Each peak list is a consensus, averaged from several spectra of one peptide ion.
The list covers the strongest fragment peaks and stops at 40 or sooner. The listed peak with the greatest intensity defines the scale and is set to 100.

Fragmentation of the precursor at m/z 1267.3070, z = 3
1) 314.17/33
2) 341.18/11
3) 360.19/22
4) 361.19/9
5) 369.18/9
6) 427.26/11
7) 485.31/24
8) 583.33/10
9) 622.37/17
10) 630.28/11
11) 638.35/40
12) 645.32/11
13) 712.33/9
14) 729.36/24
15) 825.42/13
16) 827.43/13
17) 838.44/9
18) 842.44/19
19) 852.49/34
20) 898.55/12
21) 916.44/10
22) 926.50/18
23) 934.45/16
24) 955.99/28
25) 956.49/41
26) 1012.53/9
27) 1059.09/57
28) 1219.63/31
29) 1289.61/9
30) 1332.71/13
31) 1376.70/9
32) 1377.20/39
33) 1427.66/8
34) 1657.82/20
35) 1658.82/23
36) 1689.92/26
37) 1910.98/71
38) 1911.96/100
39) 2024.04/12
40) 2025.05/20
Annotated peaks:
485.31: y5
622.37: y6
838.44: y8
1657.82: y16
1910.98: y19
955.99: y19++
2024.04: y20
1012.53: y20++
1377.20: y27++
314.17: b3
427.26: b4
934.45: b9
360.19: y7-H2O++
916.44: b9-H2O
369.18: int(PDGV)
956.49: y19++ 13C
1658.82: y16 13C
1911.96: y19 13C
2025.05: y20 13C
Shortlist:
* LAEIYSEAGLPDGVFN(+0.98)VLPGVGAETGQYLTDHPGIAK: 90%
Calculated monoisotopic mass: 3798.8992 Da

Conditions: Biological source: Escherichia coli. Fragmentation mode: HCD.